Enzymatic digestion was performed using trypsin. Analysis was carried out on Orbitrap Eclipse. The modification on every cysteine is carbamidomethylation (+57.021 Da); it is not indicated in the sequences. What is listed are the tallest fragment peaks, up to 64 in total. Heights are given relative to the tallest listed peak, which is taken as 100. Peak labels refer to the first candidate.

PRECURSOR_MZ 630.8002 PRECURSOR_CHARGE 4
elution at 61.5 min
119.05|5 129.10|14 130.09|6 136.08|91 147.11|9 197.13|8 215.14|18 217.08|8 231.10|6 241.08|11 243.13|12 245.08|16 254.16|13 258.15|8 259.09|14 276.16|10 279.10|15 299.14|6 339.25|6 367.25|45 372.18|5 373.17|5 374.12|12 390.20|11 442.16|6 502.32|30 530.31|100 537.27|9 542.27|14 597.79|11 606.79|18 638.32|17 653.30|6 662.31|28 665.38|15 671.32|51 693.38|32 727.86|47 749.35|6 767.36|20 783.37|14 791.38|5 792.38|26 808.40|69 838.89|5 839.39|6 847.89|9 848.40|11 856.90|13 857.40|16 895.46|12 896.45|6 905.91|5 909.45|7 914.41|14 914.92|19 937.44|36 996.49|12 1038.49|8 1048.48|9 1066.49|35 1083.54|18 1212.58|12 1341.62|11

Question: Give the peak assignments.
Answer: 147.11 y1, 276.16 y2, 390.20 y3, 537.27 y4, 638.32 y5, 767.36 y6, 895.46 y7, 1083.54 y9, 542.27 y9(2+), 1212.58 y10, 606.79 y10(2+), 1341.62 y11, 671.32 y11(2+), 727.86 y12(2+), 792.38 y13(2+), 856.90 y14(2+), 914.41 y15(2+), 254.16 b2, 367.25 b3, 530.31 b4, 693.38 b5, 808.40 b6, 937.44 b7, 1066.49 b8, 129.10 y1-H2O, 130.09 y1-NH3, 258.15 y2-H2O, 373.17 y3-NH3, 749.35 y6-H2O, 597.79 y10-H2O(2+), 662.31 y11-H2O(2+), 783.37 y13-H2O(2+), 847.89 y14-H2O(2+), 905.91 y15-NH3(2+), 791.38 b6-NH3, 1048.48 b8-H2O, 339.25 a3, 502.32 a4, 665.38 a5, 909.45 a7, 1038.49 a8, 215.14 internal EI-CO, 217.08 internal ES, 231.10 internal ET, 241.08 internal EE-H2O, 243.13 internal EI, 245.08 internal DE, 259.09 internal EE, 279.10 internal YD, 372.18 internal EEI, 374.12 internal DEE, 442.16 internal YYD, 136.08 immonium Y, 848.40 y14-H2O(2+) iso1, 857.40 y14(2+) iso1, 914.92 y15(2+) iso1

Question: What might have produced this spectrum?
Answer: RPIYYDEEIEESTKETFNEK (99%)

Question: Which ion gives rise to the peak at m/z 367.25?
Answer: m/z 367.25 is identified as b3, representing the first 3 residues (RPI), charge 1+.

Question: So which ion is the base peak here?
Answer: The ion b4 gives the peak at m/z 530.31; it corresponds to the first 4 residues (RPIY), charge 1+.

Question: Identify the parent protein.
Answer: Uncharacterized protein (KIW84_040770, A0A9D5AKI6, Pisum sativum), residues 99 to 118.